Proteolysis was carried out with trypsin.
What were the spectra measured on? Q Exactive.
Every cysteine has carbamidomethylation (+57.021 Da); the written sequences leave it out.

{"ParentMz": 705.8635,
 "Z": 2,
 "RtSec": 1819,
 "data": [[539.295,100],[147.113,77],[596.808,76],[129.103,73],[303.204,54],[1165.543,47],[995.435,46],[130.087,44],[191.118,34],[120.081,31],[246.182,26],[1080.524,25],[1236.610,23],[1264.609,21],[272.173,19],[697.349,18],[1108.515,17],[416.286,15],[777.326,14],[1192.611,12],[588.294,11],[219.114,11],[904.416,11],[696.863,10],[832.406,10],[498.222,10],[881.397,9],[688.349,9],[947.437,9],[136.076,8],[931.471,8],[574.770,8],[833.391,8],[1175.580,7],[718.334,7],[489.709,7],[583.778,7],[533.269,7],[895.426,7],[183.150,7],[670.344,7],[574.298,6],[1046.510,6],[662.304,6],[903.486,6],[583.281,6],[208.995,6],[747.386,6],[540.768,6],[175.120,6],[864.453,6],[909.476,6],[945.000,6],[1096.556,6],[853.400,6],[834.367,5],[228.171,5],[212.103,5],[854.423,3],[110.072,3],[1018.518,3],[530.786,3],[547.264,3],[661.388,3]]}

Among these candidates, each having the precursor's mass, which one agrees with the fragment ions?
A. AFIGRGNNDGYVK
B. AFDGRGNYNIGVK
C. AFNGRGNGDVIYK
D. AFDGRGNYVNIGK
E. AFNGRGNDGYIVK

The answer is B, AFDGRGNYNIGVK.

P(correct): 99%
Identified fragments:
imm. F: 120.081
y1-H2O: 129.103
y1-NH3: 130.087
imm. Y: 136.076
y1: 147.113
a2: 191.118
b2: 219.114
y2-H2O: 228.171
y2: 246.182
y3: 303.204
y4: 416.286
b9-NH3++: 489.709
b9++: 498.222
y10-NH3++: 530.786
y10++: 539.295
b5: 547.264
y11-NH3++: 588.294
y11++: 596.808
y12++: 670.344
parent-H2O++: 696.863
parent-NH3++: 697.349
b7: 718.334
a8: 853.400
y8: 864.453
b8: 881.397
b9: 995.435
a10: 1080.524
b10: 1108.515
b11: 1165.543
y11-NH3: 1175.580
y11: 1192.611
a12: 1236.610
b12: 1264.609